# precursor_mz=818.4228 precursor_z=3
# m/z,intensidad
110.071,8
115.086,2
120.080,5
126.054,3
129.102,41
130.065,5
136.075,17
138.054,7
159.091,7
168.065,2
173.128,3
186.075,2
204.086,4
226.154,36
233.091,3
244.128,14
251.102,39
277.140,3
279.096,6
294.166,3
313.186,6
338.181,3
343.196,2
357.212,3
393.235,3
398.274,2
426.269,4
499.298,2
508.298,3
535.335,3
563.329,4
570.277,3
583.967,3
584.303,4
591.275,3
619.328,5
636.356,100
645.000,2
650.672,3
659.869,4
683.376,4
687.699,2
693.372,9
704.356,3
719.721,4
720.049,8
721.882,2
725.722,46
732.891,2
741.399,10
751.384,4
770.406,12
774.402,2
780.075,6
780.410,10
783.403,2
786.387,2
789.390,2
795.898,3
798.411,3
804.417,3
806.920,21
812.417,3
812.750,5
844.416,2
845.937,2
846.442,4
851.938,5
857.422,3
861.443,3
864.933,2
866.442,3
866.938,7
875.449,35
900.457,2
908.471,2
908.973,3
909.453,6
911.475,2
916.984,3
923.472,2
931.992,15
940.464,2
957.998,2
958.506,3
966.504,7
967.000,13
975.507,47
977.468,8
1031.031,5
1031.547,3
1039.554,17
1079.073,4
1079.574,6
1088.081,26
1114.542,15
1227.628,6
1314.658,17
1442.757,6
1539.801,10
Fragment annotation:
| m/z | ion |
|---|---|
| 110.071 | H immonium |
| 136.075 | Y immonium |
| 226.154 | int(PK) |
| 244.128 | y2+ |
| 251.102 | a2+ |
| 279.096 | b2+ |
| 294.166 | int(HR) |
| 313.186 | int(PKS) |
| 338.181 | int(SLH) |
| 343.196 | y3+ |
| 393.235 | int(HRV) |
| 426.269 | int(PKSL) |
| 499.298 | y4+ |
| 563.329 | int(PKSLH) |
| 591.275 | b5+ |
| 619.328 | y5-NH3+ |
| 636.356 | y5+ |
| 659.869 | y11++ |
| 693.372 | y17+++ |
| 704.356 | b6+ |
| 725.722 | y18+++ |
| 732.891 | y12-NH3++ |
| 741.399 | y12++ |
| 751.384 | y6+ |
| 780.075 | y19+++ |
| 780.410 | y19+++ isotope |
| 786.387 | b13-H2O++ |
| 798.411 | y13-NH3++ |
| 806.920 | y13++ |
| 812.417 | prec-H2O+++ |
| 812.750 | prec-NH3+++ |
| 851.938 | b14++ |
| 866.442 | y14-H2O++ |
| 866.938 | y14-NH3++ |
| 875.449 | y14++ |
| 909.453 | b15++ |
| 923.472 | y15-NH3++ |
| 931.992 | y15++ |
| 966.504 | y16-H2O++ |
| 967.000 | y16-NH3++ |
| 975.507 | y16++ |
| 1031.031 | y17-NH3++ |
| 1039.554 | y17++ |
| 1079.073 | y18-H2O++ |
| 1079.574 | y18-NH3++ |
| 1088.081 | y18++ |
ID: DYPKSLHMYANRLLDHRVPQ
Confidence: 0.99
Monoisotopic mass: 2452.2434 Da; Precursor mass error: +1.3 ppm; Explained intensity: 70%; Cleavages seen: 14 of 19; Source protein: Apolipoprotein B-100 (APOB, P04114); Location: 1199-1218; Precursor neutral mass: 2452.247 Da

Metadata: Taxonomy: Homo sapiens. No enzymatic digestion preceded the measurement of these peptides. Tandem mass spectra were obtained on LTQ Orbitrap by means of HCD fragmentation.